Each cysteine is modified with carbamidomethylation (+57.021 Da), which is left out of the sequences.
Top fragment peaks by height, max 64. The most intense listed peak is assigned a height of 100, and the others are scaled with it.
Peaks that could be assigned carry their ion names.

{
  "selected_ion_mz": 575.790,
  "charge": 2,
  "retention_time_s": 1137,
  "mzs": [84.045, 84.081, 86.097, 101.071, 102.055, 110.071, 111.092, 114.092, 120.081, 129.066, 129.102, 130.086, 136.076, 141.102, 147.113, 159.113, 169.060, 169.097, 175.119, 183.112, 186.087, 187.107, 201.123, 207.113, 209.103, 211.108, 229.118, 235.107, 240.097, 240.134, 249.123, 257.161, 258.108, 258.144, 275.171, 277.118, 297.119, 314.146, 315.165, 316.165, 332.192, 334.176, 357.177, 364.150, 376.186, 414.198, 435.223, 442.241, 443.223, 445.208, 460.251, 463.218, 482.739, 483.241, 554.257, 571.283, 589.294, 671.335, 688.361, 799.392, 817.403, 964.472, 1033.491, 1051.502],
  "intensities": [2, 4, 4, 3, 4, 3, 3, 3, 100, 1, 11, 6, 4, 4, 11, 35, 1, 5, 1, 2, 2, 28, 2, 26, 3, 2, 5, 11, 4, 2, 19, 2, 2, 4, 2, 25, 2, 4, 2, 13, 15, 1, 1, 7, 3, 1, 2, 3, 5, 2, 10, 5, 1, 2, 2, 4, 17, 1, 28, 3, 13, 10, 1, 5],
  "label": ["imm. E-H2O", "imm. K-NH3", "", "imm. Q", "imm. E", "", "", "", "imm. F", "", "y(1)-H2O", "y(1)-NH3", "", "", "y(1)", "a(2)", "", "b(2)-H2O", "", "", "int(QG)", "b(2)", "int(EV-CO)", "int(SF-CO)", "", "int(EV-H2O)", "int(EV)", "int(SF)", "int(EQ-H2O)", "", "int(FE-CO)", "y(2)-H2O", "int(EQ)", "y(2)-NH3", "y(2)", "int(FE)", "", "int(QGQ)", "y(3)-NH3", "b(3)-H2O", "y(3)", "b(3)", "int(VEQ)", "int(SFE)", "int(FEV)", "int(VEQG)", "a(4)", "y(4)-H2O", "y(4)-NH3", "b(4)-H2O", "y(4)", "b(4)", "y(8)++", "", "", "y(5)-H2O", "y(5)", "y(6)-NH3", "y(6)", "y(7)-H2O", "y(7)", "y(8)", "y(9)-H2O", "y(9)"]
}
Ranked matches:
* VSFEVEQGQK (99%)
Theoretical neutral mass: 1149.5666 Da; Intensity explained: 93%; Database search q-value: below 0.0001; Order not fixed by the main ion series: none

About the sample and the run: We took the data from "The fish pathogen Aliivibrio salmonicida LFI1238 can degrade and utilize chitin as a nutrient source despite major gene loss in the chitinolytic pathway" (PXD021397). Sample source (organism): Aliivibrio salmonicida LFI1238. The proteins were cleaved with trypsin. The peptide ions were fragmented by HCD; the mass spectrometer was Q Exactive.